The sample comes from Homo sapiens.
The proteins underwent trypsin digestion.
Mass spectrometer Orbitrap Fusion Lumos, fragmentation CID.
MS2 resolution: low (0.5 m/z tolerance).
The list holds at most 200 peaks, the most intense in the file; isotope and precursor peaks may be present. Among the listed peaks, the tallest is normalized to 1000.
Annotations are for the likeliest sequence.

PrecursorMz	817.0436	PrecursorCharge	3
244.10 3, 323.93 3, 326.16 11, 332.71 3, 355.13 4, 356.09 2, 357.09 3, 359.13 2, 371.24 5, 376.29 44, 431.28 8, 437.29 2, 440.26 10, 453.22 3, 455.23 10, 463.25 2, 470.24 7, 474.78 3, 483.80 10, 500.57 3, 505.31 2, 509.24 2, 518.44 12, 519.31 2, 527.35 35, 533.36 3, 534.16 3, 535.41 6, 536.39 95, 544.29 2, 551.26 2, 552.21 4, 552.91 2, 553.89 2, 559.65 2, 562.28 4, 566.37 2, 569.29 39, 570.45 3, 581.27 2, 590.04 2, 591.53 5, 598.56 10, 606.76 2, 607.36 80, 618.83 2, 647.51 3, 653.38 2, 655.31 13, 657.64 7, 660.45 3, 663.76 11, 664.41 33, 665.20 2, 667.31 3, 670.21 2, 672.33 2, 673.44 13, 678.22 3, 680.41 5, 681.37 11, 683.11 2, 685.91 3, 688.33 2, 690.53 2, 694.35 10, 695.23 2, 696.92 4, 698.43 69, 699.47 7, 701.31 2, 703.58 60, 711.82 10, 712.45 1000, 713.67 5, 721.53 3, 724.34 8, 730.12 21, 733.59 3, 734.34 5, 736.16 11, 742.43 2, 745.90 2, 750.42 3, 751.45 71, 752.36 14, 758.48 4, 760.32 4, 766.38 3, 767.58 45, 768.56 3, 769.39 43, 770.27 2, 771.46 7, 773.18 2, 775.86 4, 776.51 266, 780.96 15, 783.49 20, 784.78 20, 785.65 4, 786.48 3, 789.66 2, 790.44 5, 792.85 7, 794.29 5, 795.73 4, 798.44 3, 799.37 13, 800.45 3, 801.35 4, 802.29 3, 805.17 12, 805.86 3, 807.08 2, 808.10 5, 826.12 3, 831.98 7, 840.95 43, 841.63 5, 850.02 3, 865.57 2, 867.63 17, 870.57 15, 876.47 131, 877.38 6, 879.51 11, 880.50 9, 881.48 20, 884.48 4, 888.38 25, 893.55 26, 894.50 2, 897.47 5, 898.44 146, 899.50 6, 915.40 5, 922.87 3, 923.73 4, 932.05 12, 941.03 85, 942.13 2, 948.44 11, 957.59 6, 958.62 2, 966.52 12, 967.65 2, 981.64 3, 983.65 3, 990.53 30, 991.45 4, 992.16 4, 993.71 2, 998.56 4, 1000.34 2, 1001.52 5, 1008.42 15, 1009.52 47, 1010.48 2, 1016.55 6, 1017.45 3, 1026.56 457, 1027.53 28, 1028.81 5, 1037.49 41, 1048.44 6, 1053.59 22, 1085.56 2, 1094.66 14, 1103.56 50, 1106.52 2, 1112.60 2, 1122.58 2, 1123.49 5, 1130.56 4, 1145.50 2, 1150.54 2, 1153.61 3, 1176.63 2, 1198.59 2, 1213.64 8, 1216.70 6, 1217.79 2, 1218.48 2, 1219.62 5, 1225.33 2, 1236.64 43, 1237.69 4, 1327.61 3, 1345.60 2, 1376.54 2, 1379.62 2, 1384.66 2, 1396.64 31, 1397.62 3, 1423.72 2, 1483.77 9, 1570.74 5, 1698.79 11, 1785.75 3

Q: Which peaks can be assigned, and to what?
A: [(376.29, "y1+"), (536.39, "y2+"), (664.41, "y3+"), (751.45, "y4+"), (1053.59, "y7+"), (527.35, "y7++"), (607.36, "y8++"), (712.45, "y10++"), (776.51, "y11++"), (876.47, "y13++"), (941.03, "y14++"), (990.53, "y15++"), (1103.56, "y17++"), (569.29, "b5+"), (698.43, "b6+"), (769.39, "b7+"), (898.44, "b8+"), (1026.56, "b9+"), (1236.64, "b11+"), (1396.64, "b12+"), (893.55, "b16++"), (1037.49, "b18++"), (703.58, "y10-H2O++"), (767.58, "y11-H2O++"), (881.48, "b8-NH3+"), (1009.52, "b9-NH3+"), (570.45, "b5+ M+1"), (699.47, "b6+ M+1"), (752.36, "y4+ M+1"), (770.27, "b7+ M+1"), (899.50, "b8+ M+1"), (1010.48, "b9-NH3+ M+1"), (1027.53, "b9+ M+1"), (1237.69, "b11+ M+1"), (1397.62, "b12+ M+1")]

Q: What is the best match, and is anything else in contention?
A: NEPEVEAEQPLC(+57.02)SSQSQC(+57.02)K(+229.16) - 0.99